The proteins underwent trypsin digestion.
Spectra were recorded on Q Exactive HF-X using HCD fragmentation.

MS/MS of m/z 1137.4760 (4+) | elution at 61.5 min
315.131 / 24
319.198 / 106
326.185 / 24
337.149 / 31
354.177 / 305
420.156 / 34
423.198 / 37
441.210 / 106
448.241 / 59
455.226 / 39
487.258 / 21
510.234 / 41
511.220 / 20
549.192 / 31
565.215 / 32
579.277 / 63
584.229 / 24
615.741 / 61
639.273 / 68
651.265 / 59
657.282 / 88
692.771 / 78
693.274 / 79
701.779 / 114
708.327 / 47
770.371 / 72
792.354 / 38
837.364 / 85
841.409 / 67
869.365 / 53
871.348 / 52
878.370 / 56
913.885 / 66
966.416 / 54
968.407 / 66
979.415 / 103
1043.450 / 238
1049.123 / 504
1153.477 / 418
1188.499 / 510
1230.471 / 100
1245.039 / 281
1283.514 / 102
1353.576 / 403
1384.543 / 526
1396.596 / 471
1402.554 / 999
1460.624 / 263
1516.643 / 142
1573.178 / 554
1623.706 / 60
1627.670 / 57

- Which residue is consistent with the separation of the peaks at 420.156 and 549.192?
  Between the peaks lies a gap of 129.036, matching glutamate (E), for which the residue mass is 129.043.

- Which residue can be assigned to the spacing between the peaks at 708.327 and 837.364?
  It works out to 129.037, which fits glutamate (E) (residue mass 129.043).

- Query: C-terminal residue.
  K (lysine).

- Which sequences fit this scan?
  SM[Oxidation]ANEANHEETATPQQSSELASMEMNESSRWTEEEMETAK (confident)

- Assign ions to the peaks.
  internal-ANE 315.13, y(3) 319.20, internal-PQQ 354.18, b(4) 420.16, internal-PQQS 441.21, y(4) 448.24, internal-TPQQ 455.23, b(5) 549.19, b(10)^2 565.22, y(5) 579.28, b(11)^2 615.74, b(12)^2 651.27, internal-PQQSSE 657.28, b(13)-H2O^2 692.77, b(13)-NH3^2 693.27, b(13)^2 701.78, y(6) 708.33, y(13)^2 792.35, y(7) 837.36, b(16)-H2O^2 869.37, b(8) 871.35, b(16)^2 878.37, y(8) 966.42, y(16)^2 979.42, y(27)^3 1049.12, y(20)^2 1188.50, b(11) 1230.47, y(21)^2 1245.04, b(12)-H2O 1283.51, b(13)-H2O 1384.54, y(24)^2 1396.60, b(13) 1402.55, y(25)^2 1460.62, y(27)^2 1573.18, y(28)^2 1623.71, b(15) 1627.67

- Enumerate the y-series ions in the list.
  y3, y4, y5, y6, y7, y8, y13, y16, y20, y21, y24, y25, y27 and y28.

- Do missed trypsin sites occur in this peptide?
  Yes, 1; the enzyme did not cut after R30.